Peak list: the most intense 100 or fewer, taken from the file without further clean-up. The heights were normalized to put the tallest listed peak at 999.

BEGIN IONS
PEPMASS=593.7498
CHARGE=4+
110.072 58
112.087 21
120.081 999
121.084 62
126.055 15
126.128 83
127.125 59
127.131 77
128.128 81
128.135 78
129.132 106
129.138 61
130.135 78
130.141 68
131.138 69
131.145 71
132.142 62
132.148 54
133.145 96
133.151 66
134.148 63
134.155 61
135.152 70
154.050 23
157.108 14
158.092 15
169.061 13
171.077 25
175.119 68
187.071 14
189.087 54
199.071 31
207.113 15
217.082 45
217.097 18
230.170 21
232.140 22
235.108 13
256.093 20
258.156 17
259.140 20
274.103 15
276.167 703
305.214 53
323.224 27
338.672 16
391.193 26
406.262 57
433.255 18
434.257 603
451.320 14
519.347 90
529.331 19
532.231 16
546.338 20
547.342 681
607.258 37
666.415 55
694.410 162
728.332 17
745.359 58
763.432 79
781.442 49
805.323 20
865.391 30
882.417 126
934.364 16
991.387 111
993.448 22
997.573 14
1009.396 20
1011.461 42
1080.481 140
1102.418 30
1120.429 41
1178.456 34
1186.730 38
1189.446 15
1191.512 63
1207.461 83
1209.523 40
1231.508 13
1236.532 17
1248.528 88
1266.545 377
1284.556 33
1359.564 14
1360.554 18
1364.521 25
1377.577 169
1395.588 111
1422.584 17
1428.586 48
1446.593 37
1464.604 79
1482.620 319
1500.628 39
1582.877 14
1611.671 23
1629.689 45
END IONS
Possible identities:
* (+304.21)-ELFSEGES(+79.97)EHS(+79.97)ERDTR, probability 85%
* (+304.21)-ELFS(+79.97)EGESEHS(+79.97)ERDTR, probability 15%
The fragments leave the site open.
Mods: a TMTpro tag on the N-terminus, phosphorylation on S8 and phosphorylation on S11
Chemical formula: C85[13C]7H145N25[15N]2O42P2
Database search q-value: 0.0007
Organism: Homo sapiens
Observed mass: 2370.970 Da
Residues the ladder does not order: E5-S11, E12-R13
Fragment annotation, assuming the first:
  120.081 immonium F
  276.167 y2
  547.342 b2
  434.257 b1
  694.410 b3
  882.417 y7-H3PO4
  129.132 reporter
  133.145 reporter
  519.347 a2
  126.128 reporter
  128.128 reporter
  763.432 b4-H2O
  128.135 reporter
  130.135 reporter
  127.131 reporter
  131.145 reporter
  135.152 reporter
  131.138 reporter
  175.119 y1
  130.141 reporter
  133.151 reporter
  134.148 reporter
  121.084 immonium F isotope
  132.142 reporter
  129.138 reporter
  134.155 reporter
  127.125 reporter
  110.072 immonium H
  745.359 y6-H3PO4
  406.262 a1
  666.415 a3
  132.148 reporter
  189.087 int SE-CO
  305.214 intact tag
  781.442 b4
  217.082 int SE
  1011.461 y8-H3PO4
  1178.456 y9-H3PO4
  199.071 int SE-H2O
  391.193 y3
  1364.521 y11-H3PO4
  112.087 immonium R-NH3
  259.140 y2-NH3
  256.093 int SEG-H2O
  529.331 b2-H2O
  217.097 int FS-H2O
  258.156 y2-H2O
  338.672 y5++
  207.113 int FS-CO
  158.092 y1-NH3
  274.103 int SEG
  187.071 int EG
  157.108 y1-H2O
  235.108 int FS
  169.061 int EG-H2O

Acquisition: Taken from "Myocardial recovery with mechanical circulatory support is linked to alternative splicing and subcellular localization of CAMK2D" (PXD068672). The sample originates from Homo sapiens. The sample: material: left ventricular myocardium. For digestion, trypsin was used. The instrument used was Q Exactive HF-X. Note that fragments of known charge are reported as if singly charged.